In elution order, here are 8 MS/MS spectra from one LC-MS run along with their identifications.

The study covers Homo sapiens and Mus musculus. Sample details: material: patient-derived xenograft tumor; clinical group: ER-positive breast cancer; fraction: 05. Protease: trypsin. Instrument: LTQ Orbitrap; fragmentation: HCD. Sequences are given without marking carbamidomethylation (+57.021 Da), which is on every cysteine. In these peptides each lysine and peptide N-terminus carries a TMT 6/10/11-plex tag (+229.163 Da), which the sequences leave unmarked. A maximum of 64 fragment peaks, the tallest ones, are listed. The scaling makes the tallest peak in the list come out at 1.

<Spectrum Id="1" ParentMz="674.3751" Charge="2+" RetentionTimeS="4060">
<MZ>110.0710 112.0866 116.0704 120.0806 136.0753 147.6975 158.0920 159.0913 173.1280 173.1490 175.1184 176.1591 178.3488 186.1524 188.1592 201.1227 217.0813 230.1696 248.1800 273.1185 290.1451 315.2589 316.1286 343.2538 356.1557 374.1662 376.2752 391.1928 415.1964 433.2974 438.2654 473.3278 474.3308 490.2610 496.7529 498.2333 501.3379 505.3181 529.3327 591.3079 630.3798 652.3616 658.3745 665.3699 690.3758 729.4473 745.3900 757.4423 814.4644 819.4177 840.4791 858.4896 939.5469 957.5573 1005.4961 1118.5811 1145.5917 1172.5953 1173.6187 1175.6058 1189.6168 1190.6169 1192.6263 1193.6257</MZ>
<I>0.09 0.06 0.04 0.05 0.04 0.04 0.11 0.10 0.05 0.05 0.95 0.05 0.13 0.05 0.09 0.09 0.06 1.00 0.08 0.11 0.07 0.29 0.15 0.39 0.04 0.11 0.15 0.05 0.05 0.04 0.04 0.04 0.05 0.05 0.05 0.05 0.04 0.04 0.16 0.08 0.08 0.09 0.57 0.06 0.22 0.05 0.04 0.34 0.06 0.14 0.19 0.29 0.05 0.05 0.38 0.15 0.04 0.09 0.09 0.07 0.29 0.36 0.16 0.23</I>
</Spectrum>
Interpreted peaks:
175.1184: y1 +R
290.1451: y2 +D
391.1928: y3 +T
490.2610: y4 +V
591.3079: y5 +T
690.3758: y6 +V
819.4177: y7 +E
1005.4961: y8 +W
343.2538: b1 +L
529.3327: b2 +W
658.3745: b3 +E
757.4423: b4 +V
858.4896: b5 +T
957.5573: b6 +V
158.0920: y1-NH3
273.1185: y2-NH3
374.1662: y3-NH3
840.4791: b5-H2O
939.5469: b6-H2O
315.2589: a1
501.3379: a2
630.3798: a3
729.4473: a4
665.3699: parent-H2O++
173.1280: int(VT-CO)
201.1227: int(VT)
217.0813: int(TD)
316.1286: int(WE)
415.1964: int(WEV)
112.0866: imm. R-NH3
159.0913: imm. W
230.1696: whole tag
Ranked matches:
#1 LWEVTVTDR 99%

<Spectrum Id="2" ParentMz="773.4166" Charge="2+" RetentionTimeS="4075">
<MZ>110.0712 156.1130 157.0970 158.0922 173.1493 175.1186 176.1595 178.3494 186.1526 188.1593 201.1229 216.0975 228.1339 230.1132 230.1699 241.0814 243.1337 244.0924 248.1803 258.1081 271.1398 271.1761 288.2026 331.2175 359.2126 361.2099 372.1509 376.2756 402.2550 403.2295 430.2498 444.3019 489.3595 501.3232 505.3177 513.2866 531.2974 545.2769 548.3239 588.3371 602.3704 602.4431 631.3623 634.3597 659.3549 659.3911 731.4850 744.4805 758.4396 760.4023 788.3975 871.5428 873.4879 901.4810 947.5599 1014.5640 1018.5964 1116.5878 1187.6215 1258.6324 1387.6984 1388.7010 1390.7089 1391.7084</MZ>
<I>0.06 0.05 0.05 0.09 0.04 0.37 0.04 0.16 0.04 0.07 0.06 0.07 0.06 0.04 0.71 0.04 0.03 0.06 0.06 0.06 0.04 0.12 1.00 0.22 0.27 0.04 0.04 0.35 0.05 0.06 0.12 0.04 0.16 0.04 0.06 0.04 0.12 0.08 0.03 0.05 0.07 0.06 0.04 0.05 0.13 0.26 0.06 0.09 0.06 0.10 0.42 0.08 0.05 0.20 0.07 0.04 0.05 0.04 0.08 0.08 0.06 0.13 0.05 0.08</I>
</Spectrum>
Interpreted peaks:
175.1186: y1 +R
288.2026: y2 +L
403.2295: y3 +D
758.4396: y6 +LIE
1116.5878: y9 +TQE
1187.6215: y10 +A
359.2126: b1 +E
430.2498: b2 +A
531.2974: b3 +T
659.3549: b4 +Q
788.3975: b5 +E
901.4810: b6 +L
1014.5640: b7 +I
1258.6324: b9 +ED
158.0922: y1-NH3
271.1761: y2-NH3
513.2866: b3-H2O
331.2175: a1
402.2550: a2
631.3623: a4
760.4023: a5
873.4879: a6
230.1132: int(TQ)
243.1337: int(EL)
258.1081: int(QE)
230.1699: whole tag
Ranked matches:
#1 EATQELIEDLR 99%

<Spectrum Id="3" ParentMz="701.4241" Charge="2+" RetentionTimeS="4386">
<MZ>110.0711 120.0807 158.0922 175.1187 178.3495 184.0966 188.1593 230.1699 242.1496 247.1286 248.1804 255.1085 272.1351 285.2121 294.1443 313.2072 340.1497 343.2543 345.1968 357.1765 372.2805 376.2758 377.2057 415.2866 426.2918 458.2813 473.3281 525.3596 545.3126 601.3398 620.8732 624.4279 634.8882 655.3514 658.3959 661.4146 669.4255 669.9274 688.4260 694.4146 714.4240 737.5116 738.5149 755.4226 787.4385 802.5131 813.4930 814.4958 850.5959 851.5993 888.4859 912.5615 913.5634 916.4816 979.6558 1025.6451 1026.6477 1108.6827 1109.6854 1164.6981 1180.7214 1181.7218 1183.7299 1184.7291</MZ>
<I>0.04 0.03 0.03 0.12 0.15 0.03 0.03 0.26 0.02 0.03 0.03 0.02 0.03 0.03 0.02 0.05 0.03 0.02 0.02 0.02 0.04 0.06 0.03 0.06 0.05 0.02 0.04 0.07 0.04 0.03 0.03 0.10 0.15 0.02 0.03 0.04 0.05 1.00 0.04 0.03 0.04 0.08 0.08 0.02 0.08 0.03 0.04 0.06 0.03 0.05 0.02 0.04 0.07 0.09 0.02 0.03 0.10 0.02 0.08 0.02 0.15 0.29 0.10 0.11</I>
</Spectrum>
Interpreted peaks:
175.1187: y1 +R
601.3398: y5
714.4240: y6 +L
813.4930: y7 +V
912.5615: y8 +V
1025.6451: y9 +L
377.2057: b1 +M[Oxidation]
688.4260: b4 +LVV
158.0922: y1-NH3
272.1351: y2-NH3
426.2918: b2-CH4SO
525.3596: b3-CH4SO
624.4279: b4-CH4SO
737.5116: b5-CH4SO
850.5959: b6-CH4SO
669.4255: parent-CH4SO++
230.1699: whole tag
Ranked matches:
#1 M[Oxidation]LVVLLQANR 90%

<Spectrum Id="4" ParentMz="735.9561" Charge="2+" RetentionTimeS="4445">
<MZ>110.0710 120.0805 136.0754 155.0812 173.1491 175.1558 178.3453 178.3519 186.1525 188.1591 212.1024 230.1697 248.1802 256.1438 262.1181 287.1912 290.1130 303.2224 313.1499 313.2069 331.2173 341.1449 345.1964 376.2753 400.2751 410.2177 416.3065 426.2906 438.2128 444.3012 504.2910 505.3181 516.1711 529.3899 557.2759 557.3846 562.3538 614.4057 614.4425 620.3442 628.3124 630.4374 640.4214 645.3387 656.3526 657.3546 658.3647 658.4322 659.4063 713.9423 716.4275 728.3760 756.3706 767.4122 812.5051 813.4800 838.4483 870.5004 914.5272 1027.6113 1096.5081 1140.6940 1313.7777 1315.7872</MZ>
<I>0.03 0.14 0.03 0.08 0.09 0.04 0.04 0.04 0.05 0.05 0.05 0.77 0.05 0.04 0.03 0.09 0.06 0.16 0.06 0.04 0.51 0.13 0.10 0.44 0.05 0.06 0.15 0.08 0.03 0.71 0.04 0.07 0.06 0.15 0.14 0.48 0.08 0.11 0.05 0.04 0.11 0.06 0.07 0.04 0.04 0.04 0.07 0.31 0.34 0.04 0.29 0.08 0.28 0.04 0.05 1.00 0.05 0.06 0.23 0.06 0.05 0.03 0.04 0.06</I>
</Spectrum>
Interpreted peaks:
376.2753: y1 +K
562.3538: y2 +W
659.4063: y3 +P
716.4275: y4 +G
813.4800: y5 +P
914.5272: y6 +T
1027.6113: y7 +I
1140.6940: y8 +L
331.2173: b1 +T
444.3012: b2 +L
557.3846: b3 +I
658.4322: b4 +T
812.5051: b6 +PG
426.2906: b2-H2O
640.4214: b4-H2O
303.2224: a1
416.3065: a2
529.3899: a3
630.4374: a4
155.0812: int(PG)
438.2128: int(PGPW)
230.1697: whole tag
Ranked matches:
#1 TLITPGPWK 99%

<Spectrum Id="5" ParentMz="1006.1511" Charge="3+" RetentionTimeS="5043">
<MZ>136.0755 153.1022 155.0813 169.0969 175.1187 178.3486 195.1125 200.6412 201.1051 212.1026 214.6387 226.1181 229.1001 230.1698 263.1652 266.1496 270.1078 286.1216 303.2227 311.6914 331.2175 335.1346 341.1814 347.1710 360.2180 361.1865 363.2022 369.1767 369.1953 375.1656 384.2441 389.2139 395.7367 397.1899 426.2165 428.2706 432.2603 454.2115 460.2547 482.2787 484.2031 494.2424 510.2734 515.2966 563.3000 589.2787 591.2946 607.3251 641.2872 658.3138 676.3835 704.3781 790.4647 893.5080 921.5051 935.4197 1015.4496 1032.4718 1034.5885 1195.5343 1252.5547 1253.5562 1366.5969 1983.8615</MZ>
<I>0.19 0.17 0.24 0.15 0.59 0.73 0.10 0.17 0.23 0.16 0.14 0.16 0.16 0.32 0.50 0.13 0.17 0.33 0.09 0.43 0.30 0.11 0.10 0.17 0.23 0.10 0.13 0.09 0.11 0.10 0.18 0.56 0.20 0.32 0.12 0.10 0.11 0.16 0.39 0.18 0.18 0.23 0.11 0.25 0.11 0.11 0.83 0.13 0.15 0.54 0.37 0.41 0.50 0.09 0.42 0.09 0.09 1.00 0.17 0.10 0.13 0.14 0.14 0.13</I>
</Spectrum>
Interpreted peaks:
175.1187: y1 +R
389.2139: y3 +VD
195.1125: y3++
658.3138: y6 +PGD
935.4197: y9 +GGY
1032.4718: y10 +P
1195.5343: y11 +Y
1252.5547: y12 +G
1366.5969: y13 +N
331.2175: b1 +T
428.2706: b2 +P
790.4647: b6
921.5051: b7 +M
1034.5885: b8 +I
641.2872: y6-NH3
1015.4496: y10-NH3
303.2227: a1
893.5080: a7
212.1026: int(PGG)
226.1181: int(GPA)
266.1496: int(PPA)
270.1078: int(PGD)
286.1216: int(PMG)
335.1346: int(YNG)
363.2022: int(PPPA)
369.1767: int(PGDV)
375.1656: int(GYPG)
397.1899: int(PPAM)
454.2115: int(PMGPA)
460.2547: int(PPPPA)
484.2031: int(PGDVD)
494.2424: int(PPPAM)
510.2734: int(PPAMI)
591.2946: int(PPPPAM)
607.3251: int(PPPAMI)
136.0755: imm. Y
230.1698: whole tag
1253.5562: y12 isotope
Ranked matches:
#1 TPPPPAMIPMGPAYNGYPGGYPGDVDR 99%

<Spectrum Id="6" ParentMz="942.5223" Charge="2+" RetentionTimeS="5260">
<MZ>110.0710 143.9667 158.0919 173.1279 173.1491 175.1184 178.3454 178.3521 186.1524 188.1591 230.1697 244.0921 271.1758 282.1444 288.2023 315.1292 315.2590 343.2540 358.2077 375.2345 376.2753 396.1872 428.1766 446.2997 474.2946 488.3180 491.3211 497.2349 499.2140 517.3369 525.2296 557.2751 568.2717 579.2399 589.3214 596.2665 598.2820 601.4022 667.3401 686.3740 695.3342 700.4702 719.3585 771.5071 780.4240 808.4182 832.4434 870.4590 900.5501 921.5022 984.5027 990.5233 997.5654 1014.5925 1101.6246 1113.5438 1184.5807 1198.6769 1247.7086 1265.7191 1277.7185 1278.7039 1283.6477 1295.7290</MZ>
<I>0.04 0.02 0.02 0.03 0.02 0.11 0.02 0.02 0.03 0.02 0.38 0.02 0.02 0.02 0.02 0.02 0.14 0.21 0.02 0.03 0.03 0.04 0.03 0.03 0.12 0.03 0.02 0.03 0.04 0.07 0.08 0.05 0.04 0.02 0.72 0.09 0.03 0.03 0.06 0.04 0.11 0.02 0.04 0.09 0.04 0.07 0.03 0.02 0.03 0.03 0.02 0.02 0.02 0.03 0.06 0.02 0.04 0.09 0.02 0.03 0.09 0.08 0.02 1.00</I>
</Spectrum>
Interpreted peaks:
175.1184: y1 +R
288.2023: y2 +I
375.2345: y3 +S
488.3180: y4 +L
601.4022: y5 +L
700.4702: y6 +V
771.5071: y7 +A
900.5501: y8 +E
1014.5925: y9 +N
1101.6246: y10 +S
1198.6769: y11 +P
1295.7290: y12 +P
343.2540: b1 +L
474.2946: b2 +M
589.3214: b3 +D
686.3740: b4 +P
870.4590: b6 +PS
984.5027: b7 +N
1113.5438: b8 +E
1184.5807: b9 +A
1283.6477: b10 +V
158.0919: y1-NH3
271.1758: y2-NH3
358.2077: y3-NH3
997.5654: y9-NH3
1277.7185: y12-H2O
1278.7039: y12-NH3
315.2590: a1
446.2997: a2
244.0921: int(NE)
282.1444: int(PPS)
315.1292: int(NEA)
396.1872: int(PPSN)
428.1766: int(PSNE)
499.2140: int(PSNEA)
525.2296: int(PPSNE)
596.2665: int(PPSNEA)
598.2820: int(PSNEAV)
230.1697: whole tag
Ranked matches:
#1 LMDPPSNEAVLLSIR 99%

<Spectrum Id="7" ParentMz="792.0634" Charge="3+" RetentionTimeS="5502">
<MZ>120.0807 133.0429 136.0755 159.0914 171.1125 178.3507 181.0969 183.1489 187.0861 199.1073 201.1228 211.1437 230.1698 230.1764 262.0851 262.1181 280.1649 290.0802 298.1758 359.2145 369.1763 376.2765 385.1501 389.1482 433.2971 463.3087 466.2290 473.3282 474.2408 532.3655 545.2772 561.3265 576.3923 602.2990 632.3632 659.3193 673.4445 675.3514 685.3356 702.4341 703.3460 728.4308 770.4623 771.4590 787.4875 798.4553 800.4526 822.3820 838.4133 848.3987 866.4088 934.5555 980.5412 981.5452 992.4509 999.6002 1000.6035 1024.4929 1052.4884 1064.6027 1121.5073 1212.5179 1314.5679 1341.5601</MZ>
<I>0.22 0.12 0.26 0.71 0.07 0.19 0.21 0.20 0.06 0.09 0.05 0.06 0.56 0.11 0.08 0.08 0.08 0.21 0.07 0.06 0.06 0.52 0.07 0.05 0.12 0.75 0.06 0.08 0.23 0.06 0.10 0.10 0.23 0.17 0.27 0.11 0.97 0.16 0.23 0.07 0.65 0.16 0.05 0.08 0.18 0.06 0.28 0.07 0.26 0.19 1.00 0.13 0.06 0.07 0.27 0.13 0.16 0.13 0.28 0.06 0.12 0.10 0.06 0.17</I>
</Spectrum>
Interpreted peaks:
376.2765: y1 +K
463.3087: y2 +S
576.3923: y3 +I
673.4445: y4 +P
787.4875: y5 +N
934.5555: y6 +F
359.2145: b1 +E
474.2408: b2 +D
545.2772: b3 +A
602.2990: b4 +G
703.3460: b5 +T
866.4088: b6 +Y
1052.4884: b7 +W
1212.5179: b8 +C
1341.5601: b9 +E
770.4623: y5-NH3
685.3356: b5-H2O
848.3987: b6-H2O
675.3514: a5
838.4133: a6
1024.4929: a7
183.1489: int(PI-CO)
201.1228: int(IS)
211.1437: int(PI)
262.0851: int(CE-CO)
262.1181: int(FN)
280.1649: int(PIS-H2O)
290.0802: int(CE)
298.1758: int(PIS)
389.1482: int(CEV)
120.0807: imm. F
133.0429: imm. C(cam)
136.0755: imm. Y
159.0914: imm. W
230.1698: whole tag
Ranked matches:
#1 EDAGTYWCEVFNPISK 99%

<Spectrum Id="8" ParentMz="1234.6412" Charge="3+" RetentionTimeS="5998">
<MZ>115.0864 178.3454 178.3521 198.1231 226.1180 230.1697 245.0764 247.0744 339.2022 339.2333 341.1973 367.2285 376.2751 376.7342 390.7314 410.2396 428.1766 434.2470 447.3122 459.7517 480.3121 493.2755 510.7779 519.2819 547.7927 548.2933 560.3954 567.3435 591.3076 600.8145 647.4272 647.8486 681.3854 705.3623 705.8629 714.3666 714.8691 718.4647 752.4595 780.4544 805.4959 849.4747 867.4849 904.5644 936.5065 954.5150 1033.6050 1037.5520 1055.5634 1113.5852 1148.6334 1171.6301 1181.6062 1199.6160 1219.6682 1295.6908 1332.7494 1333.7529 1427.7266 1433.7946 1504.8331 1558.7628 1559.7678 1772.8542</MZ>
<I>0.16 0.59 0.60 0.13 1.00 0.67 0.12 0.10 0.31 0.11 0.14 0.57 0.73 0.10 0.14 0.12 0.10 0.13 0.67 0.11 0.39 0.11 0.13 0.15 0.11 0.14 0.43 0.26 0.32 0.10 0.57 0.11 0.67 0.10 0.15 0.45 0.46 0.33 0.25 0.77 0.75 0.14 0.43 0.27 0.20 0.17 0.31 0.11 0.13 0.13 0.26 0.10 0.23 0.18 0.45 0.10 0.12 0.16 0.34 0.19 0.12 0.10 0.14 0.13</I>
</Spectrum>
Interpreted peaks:
376.2751: y1 +K
447.3122: y2 +A
560.3954: y3 +L
647.4272: y4 +S
718.4647: y5 +A
805.4959: y6 +S
904.5644: y7 +V
1033.6050: y8 +E
1148.6334: y9 +D
1219.6682: y10 +A
1332.7494: y11 +L
1433.7946: y12 +T
1504.8331: y13 +A
367.2285: b1 +H
480.3121: b2 +L
567.3435: b3 +S
681.3854: b4 +N
341.1973: b4++
780.4544: b5 +V
390.7314: b5++
867.4849: b6 +S
434.2470: b6++
954.5150: b7 +S
1055.5634: b8 +T
1199.6160: b10 +GS
1427.7266: b12 +ID
714.3666: b12++
1558.7628: b13 +M
1772.8542: b15 +VD
849.4747: b6-H2O
936.5065: b7-H2O
1037.5520: b8-H2O
519.2819: b8-H2O++
547.7927: b9-H2O++
1181.6062: b10-H2O
591.3076: b10-H2O++
647.8486: b11-H2O++
705.3623: b12-H2O++
339.2333: a1
752.4595: a5
1171.6301: a10
198.1231: int(PQ-CO)
226.1180: int(PQ)
245.0764: int(DE)
247.0744: int(DM)
339.2022: int(PQL)
410.2396: int(PQLA)
428.1766: int(DSPQ)
230.1697: whole tag
548.2933: b9-H2O++ isotope
705.8629: b12-H2O++ isotope
714.8691: b12++ isotope
1333.7529: y11 isotope
1559.7678: b13 isotope
Ranked matches:
#1 HLSNVSSTGSIDMVDSPQLATLADEVSASLAK 99%